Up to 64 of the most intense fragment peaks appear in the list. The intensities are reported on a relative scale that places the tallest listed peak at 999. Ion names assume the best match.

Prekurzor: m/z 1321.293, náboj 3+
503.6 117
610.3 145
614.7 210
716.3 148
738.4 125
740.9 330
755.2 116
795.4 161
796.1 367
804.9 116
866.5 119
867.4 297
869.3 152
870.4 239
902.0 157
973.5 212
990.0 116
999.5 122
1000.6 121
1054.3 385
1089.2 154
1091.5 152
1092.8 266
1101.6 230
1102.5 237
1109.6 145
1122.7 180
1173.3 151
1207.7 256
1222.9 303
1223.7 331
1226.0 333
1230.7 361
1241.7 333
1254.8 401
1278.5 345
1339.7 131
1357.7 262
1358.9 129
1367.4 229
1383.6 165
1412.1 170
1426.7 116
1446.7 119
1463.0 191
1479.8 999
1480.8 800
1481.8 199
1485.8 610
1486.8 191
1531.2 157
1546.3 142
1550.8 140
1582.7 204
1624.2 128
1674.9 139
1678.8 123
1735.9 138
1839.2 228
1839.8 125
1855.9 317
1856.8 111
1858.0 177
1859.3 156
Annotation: [(870.4, "y(7)"), (999.5, "y(8) +Q[+0.9840]"), (1480.8, "y(12)"), (740.9, "y(12)^2+"), (869.3, "y(14)^2+ +QQ"), (990.0, "y(16)^2+ +QN"), (1054.3, "y(17)^2+ +Q"), (1367.4, "y(22)^2+"), (1624.2, "y(26)^2+"), (973.5, "b(8)"), (1101.6, "b(9) +Q"), (1357.7, "b(11) +QQ"), (1485.8, "b(12) +Q"), (1855.9, "b(15) +NQQ"), (1241.7, "b(20)^2+"), (1674.9, "b(27)^2+"), (1339.7, "b(11)-18"), (1481.8, "y(12) isotope"), (1486.8, "b(12) isotope"), (1856.8, "b(15) isotope")]
Possible identities:
1) FQALQQQ[+0.9840]QQQQQNQQQQNQQPQQQQ[+0.9840]QQQQNPK, 20%
2) FQALQQQQ[+0.9840]QQQQNQQQQNQQPQQQQ[+0.9840]QQQQNPK, 20%
3) FQALQQQ[+0.9840]QQQQQNQQQQNQQPQQQQQQ[+0.9840]QQNPK, 5%
4) FQALQQ[+0.9840]QQQQQQNQQQQNQQPQQQQ[+0.9840]QQQQNPK, 5%
Too few site-determining ions to place the modification firmly.
Precursor neutral mass: 3960.857 Da

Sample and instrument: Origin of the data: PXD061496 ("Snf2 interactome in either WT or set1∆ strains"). Species: Saccharomyces cerevisiae. The protease here was trypsin. Mass spectrometer used: Orbitrap Fusion. Fragment masses are of low resolution, good to about 0.5 m/z.